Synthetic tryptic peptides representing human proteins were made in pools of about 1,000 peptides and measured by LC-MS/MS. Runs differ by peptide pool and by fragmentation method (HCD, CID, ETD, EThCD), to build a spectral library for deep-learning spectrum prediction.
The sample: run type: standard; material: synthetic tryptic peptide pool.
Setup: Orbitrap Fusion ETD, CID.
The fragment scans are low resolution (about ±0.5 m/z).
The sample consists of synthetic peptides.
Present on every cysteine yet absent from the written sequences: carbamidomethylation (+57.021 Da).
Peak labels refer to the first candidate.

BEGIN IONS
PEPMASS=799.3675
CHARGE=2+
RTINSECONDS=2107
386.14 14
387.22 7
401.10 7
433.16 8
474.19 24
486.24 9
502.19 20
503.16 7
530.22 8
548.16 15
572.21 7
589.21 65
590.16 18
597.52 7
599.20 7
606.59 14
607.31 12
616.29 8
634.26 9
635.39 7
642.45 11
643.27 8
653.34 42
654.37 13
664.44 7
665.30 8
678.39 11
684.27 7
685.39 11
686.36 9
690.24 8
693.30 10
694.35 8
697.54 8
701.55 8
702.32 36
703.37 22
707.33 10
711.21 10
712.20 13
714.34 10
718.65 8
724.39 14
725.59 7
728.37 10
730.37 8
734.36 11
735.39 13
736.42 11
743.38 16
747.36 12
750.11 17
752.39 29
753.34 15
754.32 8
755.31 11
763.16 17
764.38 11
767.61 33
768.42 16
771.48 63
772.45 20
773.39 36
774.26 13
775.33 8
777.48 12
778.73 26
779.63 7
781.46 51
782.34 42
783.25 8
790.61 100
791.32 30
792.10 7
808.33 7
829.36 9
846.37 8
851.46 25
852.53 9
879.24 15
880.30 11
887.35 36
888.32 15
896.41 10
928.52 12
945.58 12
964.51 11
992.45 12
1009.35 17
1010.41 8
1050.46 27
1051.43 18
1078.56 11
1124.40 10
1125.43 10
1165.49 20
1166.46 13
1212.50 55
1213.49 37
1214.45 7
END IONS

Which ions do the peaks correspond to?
{"474.19": "y4", "589.21": "y5", "702.32": "y6", "773.39": "y7", "887.35": "y8", "1050.46": "y9", "1165.49": "y10", "714.34": "y12 2+", "433.16": "b4", "548.16": "b5", "711.21": "b6", "896.41": "b8", "1009.35": "b9", "1124.40": "b10", "572.21": "y5-NH3", "684.27": "y6-H2O", "755.31": "y7-H2O", "530.22": "b5-H2O", "693.30": "b6-H2O", "808.33": "b7-NH3", "790.61": "precursor-H2O 2+", "590.16": "y5 iso1", "774.26": "y7 iso1", "888.32": "y8 iso1", "1010.41": "b9 iso1", "1051.43": "y9 iso1", "1166.46": "y10 iso1"}

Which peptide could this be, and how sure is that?
1. LGDFDYNAIDNANR (99%)

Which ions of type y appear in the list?
y4, y5, y6, y7, y8, y9, y10 and y12.